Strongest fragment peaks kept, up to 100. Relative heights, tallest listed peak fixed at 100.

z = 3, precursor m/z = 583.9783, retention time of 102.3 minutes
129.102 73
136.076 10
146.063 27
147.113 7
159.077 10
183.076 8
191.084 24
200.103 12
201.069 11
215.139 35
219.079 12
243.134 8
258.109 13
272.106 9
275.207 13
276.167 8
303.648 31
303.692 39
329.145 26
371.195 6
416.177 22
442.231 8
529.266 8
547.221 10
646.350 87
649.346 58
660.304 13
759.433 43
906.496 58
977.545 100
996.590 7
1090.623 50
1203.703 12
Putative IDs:
1) MSAQEIIAFIGNAEKK - 99%
Molecular formula: C77H128N20O24S
Calculated mass: 1748.9131 Da
Error: -0.0 ppm
Share of listed intensity explained: 76%
Backbone bonds with an ion: 9 of 15
Interpreted peaks:
129.102	y1-H2O
147.113	y1
159.077	int. SA
191.084	a2
200.103	int. AQ
201.069	b2-H2O
215.139	int. EI-CO
219.079	b2
243.134	int. EI
258.109	int. QE
272.106	b3-H2O
275.207	y2
329.145	int. AQE
416.177	int. SAQE
442.231	int. AQEI
547.221	b5
646.350	y6
660.304	b6
759.433	y7
906.496	y8
977.545	y9
1090.623	y10
1203.703	y11

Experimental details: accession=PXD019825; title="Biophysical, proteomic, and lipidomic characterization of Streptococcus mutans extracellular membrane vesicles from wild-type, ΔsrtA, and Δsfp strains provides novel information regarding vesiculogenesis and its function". The material is from Streptococcus mutans serotype C. Sample conditions: material: cytoplasmic membrane; medium: Terleckyj defined medium; genotype: wild type. The proteins had been digested by trypsin. For these measurements the instrument was Q Exactive HF.